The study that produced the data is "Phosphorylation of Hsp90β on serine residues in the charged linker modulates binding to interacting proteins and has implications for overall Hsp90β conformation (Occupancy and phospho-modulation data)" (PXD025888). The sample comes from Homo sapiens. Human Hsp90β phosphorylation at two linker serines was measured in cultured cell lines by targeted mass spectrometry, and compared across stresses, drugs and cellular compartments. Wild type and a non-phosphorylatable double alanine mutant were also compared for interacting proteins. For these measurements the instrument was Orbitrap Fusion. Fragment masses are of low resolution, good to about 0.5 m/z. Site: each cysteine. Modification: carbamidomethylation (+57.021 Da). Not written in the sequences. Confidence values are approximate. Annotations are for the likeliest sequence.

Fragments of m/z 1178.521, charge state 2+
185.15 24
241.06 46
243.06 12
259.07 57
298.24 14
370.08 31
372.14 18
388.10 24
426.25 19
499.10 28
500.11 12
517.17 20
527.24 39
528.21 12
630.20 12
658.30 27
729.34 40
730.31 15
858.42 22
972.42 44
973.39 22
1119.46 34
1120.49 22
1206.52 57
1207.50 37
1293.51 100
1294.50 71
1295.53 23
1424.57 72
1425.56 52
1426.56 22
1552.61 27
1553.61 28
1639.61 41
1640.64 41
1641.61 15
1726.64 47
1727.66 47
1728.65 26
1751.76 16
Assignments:
185.15: y1
241.06: b2-18
259.07: b2
298.24: y2
370.08: b3-18
388.10: b3
426.25: y3
499.10: b4-18
500.11: b4-18 M+1
517.17: b4
527.24: y4
528.21: y4 M+1
630.20: b5
658.30: y5
729.34: y6
730.31: y6 M+1
858.42: y7
972.42: y8
973.39: y8 M+1
1119.46: y9
1120.49: y9 M+1
1206.52: y10
1207.50: y10 M+1
1293.51: y11
1294.50: y11 M+1
1424.57: y12
1425.56: y12 M+1
1552.61: y13
1553.61: y13 M+1
1639.61: y14
1640.64: y14 M+1
1726.64: y15
1727.66: y15 M+1
Best match: EEEELSSQMSSFNEAMTQIR[Label:13C(6)15N(4)]
Match probability: 0.99
Molecular formula: C89[13C]6H152N22[15N]4O39S2
Matched intensity: 90%
Organism: Homo sapiens
Measured neutral mass: 2355.027 Da
Residues whose order the peaks leave open: none